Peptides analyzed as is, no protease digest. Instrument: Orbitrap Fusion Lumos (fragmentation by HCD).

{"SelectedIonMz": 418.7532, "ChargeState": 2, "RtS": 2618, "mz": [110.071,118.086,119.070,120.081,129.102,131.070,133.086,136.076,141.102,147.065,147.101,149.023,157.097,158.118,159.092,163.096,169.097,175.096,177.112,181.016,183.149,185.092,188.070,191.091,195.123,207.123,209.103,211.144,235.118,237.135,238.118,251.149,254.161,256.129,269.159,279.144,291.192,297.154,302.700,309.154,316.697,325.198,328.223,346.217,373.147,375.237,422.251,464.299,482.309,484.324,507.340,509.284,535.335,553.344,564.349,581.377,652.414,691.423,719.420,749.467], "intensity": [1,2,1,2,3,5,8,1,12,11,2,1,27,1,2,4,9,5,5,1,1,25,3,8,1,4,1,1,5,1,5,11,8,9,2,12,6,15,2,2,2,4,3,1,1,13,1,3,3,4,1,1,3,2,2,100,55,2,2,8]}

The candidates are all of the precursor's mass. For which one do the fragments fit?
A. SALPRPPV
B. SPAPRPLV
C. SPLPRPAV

SPAPRPLV, candidate B. Matched b and y ions stand at 4 for A, 12 for B and 6 for C.

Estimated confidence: 0.99
Explained peaks:
- y1, 118.09
- y3, 328.22
- y4, 484.32
- y5, 581.38
- y5++, 291.19
- y6, 652.41
- y7, 749.47
- y7++, 375.24
- b2, 185.09
- b3, 256.13
- b5, 509.28
- b7, 719.42
- y5-NH3, 564.35
- b3-H2O, 238.12
- a2, 157.10
- a7, 691.42
- int. PA-CO, 141.10
- int. PA, 169.10
- int. PL-CO, 183.15
- int. PL, 211.14
- int. PR, 254.16
- int. APR, 325.20
- int. PAPR, 422.25
- int. PRPL, 464.30